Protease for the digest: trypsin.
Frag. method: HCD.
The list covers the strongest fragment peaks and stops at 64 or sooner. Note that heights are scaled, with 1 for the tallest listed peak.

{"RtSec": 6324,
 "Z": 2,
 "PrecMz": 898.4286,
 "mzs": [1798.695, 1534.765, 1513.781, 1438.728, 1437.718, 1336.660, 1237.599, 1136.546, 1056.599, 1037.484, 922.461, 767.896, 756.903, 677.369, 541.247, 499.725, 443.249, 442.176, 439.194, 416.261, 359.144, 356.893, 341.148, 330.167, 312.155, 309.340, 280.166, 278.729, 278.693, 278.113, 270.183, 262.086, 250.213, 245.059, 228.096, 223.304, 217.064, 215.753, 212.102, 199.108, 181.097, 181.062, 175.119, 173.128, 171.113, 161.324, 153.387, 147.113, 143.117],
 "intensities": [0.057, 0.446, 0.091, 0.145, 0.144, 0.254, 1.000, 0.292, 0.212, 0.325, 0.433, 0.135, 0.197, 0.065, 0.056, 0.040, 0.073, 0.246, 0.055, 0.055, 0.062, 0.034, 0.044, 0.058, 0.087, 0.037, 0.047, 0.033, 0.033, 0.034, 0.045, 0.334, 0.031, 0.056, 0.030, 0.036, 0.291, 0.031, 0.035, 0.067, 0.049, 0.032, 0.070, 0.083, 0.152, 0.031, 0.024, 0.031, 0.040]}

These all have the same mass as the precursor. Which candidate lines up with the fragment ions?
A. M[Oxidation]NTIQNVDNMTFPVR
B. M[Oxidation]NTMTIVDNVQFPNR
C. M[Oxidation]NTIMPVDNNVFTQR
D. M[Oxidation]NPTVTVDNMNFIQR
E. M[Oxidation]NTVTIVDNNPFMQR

Answer: D
A count of matched b and y ions gives 4 for A, 4 for B, 4 for C, 13 for D and 4 for E.

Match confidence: high
Fragment matches:
| m/z | ion |
|---|---|
| 171.113 | int. PT-CO |
| 175.119 | y1 |
| 181.097 | int. PT-H2O |
| 199.108 | int. PT |
| 212.102 | int. NP |
| 245.059 | b2-NH3 |
| 262.086 | b2 |
| 359.144 | b3 |
| 416.261 | y3 |
| 442.176 | b4-H2O |
| 541.247 | b5-H2O |
| 677.369 | y5 |
| 767.896 | y13++ |
| 922.461 | y7 |
| 1037.484 | y8 |
| 1136.546 | y9 |
| 1237.599 | y10 |
| 1336.660 | y11 |
| 1437.718 | y12 |
| 1438.728 | y12 13C |
| 1534.765 | y13 |